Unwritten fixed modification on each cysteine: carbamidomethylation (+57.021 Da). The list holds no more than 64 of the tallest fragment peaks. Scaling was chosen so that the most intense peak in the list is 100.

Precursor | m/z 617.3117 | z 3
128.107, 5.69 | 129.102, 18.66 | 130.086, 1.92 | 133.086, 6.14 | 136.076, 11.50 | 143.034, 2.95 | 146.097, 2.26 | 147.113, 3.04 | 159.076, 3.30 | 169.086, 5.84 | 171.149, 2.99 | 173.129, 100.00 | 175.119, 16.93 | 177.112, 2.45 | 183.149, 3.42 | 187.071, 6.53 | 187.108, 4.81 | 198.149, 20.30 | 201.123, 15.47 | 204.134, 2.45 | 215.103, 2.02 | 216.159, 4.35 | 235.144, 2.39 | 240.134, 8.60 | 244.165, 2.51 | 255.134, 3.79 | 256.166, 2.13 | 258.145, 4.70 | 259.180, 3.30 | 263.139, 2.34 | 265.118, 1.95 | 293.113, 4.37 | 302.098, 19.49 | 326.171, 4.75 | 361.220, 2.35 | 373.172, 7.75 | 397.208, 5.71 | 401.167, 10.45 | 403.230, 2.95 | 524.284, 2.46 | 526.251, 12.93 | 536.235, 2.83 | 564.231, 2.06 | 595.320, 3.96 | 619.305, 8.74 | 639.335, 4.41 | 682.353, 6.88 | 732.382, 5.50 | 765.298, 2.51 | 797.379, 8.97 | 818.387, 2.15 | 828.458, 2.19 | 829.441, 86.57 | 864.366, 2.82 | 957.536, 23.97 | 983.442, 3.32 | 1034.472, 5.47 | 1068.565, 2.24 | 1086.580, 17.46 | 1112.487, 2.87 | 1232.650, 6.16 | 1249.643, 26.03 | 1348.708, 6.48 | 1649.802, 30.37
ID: SIGEDVYEKPISELDR (high, 99%)
Mods: none
Molecular formula: C80H128N20O30
Error: +1.5 ppm
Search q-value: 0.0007
Measured neutral mass: 1848.913 Da
Fragment annotation: 173.129 -> a2, 829.441 -> y7, 1649.802 -> y14, 1249.643 -> y10, 957.536 -> y8, 302.098 -> int GED, 1086.580 -> y9, 175.119 -> y1, 201.123 -> b2, 136.076 -> Imm-Y, 401.167 -> int GEDV, 619.305 -> y5, 240.134 -> b3-H2O, 187.071 -> int GE, 1348.708 -> y11, 732.382 -> y6, 187.108 -> int DV-CO, 258.145 -> b3, 293.113 -> int YE, 159.076 -> int GE-CO, 403.230 -> y3, 235.144 -> int VY-CO, 263.139 -> int VY, 1068.565 -> y9-H2O, 215.103 -> int DV, 265.118 -> int YE-CO

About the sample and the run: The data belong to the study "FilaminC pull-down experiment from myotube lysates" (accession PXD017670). The study covers Homo sapiens and Mus musculus. Pull-down study testing whether FILIP1 and other myotube proteins bind differently to two filamin C (FLNc) fragments. His-tagged FLNc domains 1-3 and domains 18-21 on Ni-NTA beads were used as bait in lysates of differentiated mouse C2 myotubes, with empty beads as control; one gel band per lane was analysed. Proteins were proteolysed with trypsin. Spectra from Q Exactive. Where isotope peaks gave a fragment's charge, it was converted to its singly charged m/z.